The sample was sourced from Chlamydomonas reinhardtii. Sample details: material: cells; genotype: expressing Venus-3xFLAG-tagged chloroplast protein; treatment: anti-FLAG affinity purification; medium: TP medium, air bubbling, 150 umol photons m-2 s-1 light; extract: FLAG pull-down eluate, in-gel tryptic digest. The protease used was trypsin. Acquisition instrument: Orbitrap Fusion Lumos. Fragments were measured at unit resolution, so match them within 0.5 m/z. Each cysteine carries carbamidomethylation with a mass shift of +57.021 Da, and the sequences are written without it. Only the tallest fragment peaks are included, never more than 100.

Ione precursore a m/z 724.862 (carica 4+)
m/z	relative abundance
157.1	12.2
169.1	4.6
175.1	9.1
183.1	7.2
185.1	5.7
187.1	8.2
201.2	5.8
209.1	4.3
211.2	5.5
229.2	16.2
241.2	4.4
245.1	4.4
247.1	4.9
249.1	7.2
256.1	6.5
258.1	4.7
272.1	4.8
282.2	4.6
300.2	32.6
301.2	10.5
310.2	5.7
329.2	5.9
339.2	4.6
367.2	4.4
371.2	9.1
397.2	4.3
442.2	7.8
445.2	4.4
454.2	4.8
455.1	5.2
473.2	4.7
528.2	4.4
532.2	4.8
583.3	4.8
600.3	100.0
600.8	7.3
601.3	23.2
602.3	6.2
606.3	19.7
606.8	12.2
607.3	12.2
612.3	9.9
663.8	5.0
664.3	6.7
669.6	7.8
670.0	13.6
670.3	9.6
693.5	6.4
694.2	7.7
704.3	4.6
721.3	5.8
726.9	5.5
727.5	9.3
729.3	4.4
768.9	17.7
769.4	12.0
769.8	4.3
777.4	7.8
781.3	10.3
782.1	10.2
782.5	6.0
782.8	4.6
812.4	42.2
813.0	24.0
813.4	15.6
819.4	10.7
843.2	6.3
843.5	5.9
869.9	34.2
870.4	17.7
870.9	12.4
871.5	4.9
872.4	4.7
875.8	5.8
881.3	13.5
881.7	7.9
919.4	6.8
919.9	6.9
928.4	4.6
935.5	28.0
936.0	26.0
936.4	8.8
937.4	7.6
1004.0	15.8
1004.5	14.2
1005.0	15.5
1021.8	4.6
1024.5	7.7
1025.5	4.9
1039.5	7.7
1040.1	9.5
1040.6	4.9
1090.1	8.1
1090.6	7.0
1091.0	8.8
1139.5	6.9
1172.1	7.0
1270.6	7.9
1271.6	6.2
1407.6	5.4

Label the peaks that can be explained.
157.1: y1-H2O; 175.1: y1; 245.1: y2-NH3; 256.1: b3; 371.2: b4; 442.2: b5; 583.3: y6-NH3; 600.3: y6; 606.3: y12++; 670.0: y19+++; 768.9: y15++; 812.4: y8; 819.4: b8; 843.5: b16++; 869.9: y17++; 881.3: y25+++; 935.5: y18++; 1004.0: y19++; 1039.5: y20++; 1090.1: y21++

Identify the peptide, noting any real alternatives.
AALDALYTAHMDSPLDAATRPDPAAVSR
How sure: firm, 99%
Other candidates: none in contention

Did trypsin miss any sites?
Count: 0.